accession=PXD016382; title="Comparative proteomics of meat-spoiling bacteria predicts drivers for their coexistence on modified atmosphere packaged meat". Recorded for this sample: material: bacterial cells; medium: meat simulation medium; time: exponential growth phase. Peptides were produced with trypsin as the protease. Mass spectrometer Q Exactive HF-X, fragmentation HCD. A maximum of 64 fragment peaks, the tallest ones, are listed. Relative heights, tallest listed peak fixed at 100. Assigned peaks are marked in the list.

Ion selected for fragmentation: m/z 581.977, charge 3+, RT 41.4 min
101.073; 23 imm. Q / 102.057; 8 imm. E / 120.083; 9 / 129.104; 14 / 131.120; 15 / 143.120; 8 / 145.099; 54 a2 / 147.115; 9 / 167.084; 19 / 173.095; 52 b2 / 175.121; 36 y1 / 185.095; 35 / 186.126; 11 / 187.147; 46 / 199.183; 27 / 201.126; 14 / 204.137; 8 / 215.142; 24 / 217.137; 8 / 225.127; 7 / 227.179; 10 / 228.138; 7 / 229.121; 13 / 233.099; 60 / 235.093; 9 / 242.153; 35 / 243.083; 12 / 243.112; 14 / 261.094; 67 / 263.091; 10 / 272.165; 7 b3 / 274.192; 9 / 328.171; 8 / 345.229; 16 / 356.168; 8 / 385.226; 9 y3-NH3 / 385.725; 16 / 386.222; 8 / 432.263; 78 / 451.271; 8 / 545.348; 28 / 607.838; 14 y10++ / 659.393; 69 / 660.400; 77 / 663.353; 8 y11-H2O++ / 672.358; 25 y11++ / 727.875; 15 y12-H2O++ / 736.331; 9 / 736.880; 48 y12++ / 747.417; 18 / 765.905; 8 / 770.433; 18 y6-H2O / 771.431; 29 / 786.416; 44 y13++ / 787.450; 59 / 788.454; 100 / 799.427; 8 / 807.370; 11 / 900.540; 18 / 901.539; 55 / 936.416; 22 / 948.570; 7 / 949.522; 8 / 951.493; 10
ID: TAVEEANQLKEEINR
ID confidence: good
Also possible: none close
Mods: none | Molecular formula: C72H122N22O28 | Calculated monoisotopic mass: 1742.8799 Da | Taxon: Carnobacterium maltaromaticum | Measured neutral mass: 1742.909 Da | Stretches of unproven order: T1-A2, A6-N14